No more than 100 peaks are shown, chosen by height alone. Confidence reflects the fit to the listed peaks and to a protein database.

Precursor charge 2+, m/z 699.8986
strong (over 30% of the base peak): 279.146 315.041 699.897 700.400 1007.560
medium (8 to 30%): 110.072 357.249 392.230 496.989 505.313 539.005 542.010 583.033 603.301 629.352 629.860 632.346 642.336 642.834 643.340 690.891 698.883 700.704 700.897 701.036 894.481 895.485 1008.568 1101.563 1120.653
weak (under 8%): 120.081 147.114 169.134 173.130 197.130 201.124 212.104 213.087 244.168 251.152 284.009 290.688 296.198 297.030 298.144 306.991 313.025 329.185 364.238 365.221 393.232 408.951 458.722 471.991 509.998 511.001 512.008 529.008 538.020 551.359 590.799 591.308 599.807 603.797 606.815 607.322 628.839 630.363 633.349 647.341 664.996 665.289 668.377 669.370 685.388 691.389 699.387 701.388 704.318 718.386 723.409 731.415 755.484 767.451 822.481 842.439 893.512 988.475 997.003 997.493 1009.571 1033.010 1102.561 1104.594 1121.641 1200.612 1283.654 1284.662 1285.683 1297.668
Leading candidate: (ac)-VHILYVGSMPLK
Match confidence: 0.99
Modifications: acetylation on the N-terminus
Error: +6.1 ppm
Bonds covered: 8 of 11
Protein's organism: Homo sapiens
Measured neutral mass: 1397.783 Da
Order not shown by the fragments: G7-M9, P10-L11
Identified fragments: 147.11 is y1+ | 357.25 is y3+ | 632.35 is y6+ | 731.42 is y7+ | 894.48 is y8+ | 1007.56 is y9+ | 1120.65 is y10+ | 629.35 is y11++ | 279.15 is b2+ | 392.23 is b3+ | 505.31 is b4+ | 668.38 is b5+ | 767.45 is b6+ | 251.15 is a2+ | 364.24 is a3+ | 690.89 is parent-H2O++ | 699.90 is parent++ | 110.07 is imm H | 393.23 is b3+ isotope | 633.35 is y6+ isotope | 691.39 is parent-H2O++ isotope | 700.40 is parent++ isotope | 700.90 is parent++ 2nd isotope | 895.49 is y8+ isotope | 1008.57 is y9+ isotope | 1009.57 is y9+ 2nd isotope

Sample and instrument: Organism: Homo sapiens. The digestion used trypsin. The experiment used HCD for fragmentation.